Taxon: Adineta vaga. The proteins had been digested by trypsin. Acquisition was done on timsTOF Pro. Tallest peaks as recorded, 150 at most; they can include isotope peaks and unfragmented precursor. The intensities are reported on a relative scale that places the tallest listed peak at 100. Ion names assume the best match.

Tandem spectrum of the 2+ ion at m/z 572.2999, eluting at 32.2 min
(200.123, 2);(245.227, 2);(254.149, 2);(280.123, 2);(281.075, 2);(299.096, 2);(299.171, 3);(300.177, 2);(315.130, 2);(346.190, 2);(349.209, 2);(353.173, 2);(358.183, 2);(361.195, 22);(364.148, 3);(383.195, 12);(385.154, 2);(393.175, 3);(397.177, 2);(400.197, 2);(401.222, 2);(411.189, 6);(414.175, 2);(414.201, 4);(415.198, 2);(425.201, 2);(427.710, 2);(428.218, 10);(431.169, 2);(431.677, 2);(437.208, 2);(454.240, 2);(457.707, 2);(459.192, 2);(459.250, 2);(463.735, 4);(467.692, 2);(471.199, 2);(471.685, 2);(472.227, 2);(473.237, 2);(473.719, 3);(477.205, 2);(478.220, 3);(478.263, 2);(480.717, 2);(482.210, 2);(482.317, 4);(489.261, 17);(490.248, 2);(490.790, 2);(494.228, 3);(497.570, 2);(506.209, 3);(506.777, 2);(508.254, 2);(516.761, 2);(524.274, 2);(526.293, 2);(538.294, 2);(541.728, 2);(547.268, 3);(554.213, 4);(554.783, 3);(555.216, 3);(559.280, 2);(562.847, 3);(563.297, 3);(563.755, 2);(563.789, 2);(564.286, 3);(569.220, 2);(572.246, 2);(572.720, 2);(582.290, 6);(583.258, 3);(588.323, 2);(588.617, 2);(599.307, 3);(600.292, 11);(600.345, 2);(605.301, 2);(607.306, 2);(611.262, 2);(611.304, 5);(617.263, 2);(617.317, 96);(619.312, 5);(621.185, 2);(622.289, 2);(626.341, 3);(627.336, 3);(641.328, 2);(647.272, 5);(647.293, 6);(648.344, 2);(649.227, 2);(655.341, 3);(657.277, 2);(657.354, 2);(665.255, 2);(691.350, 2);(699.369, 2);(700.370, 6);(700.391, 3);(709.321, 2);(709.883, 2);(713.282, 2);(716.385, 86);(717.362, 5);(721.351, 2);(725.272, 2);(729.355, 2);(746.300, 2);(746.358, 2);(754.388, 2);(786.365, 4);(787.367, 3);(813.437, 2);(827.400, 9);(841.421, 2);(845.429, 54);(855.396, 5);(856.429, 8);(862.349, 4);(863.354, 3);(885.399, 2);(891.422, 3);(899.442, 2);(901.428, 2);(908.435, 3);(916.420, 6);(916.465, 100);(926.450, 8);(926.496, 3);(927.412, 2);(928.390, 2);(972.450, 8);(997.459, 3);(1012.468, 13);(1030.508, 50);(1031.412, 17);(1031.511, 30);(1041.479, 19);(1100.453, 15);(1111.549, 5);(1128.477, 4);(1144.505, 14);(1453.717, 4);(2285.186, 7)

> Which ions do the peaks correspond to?
m/z 361.195: y2
m/z 489.261: y3
m/z 617.317: y4
m/z 716.385: y5
m/z 845.429: y6
m/z 916.465: y7
m/z 1030.508: y8
m/z 299.171: b3
m/z 428.218: b4
m/z 655.341: b6
m/z 472.227: y3-NH3
m/z 599.307: y4-H2O
m/z 600.292: y4-NH3
m/z 899.442: y7-NH3
m/z 411.189: b4-NH3
m/z 563.297: precursor-H2O++
m/z 563.789: precursor-NH3++
m/z 315.130: internal NAE
m/z 414.201: internal NAEV
m/z 1031.511: y8 iso1

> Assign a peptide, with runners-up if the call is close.
#1 LNAEVQQWR [near certain, 99%]

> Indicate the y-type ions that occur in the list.
y2, y3, y4, y5, y6, y7 and y8.

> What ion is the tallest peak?
m/z 916.465, ion y7, the last 7 residues (AEVQQWR), charge 1+.

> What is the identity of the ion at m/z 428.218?
Identity of m/z 428.218: b4 - the first 4 residues (LNAE), charge 1+.

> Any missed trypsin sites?
No missed sites.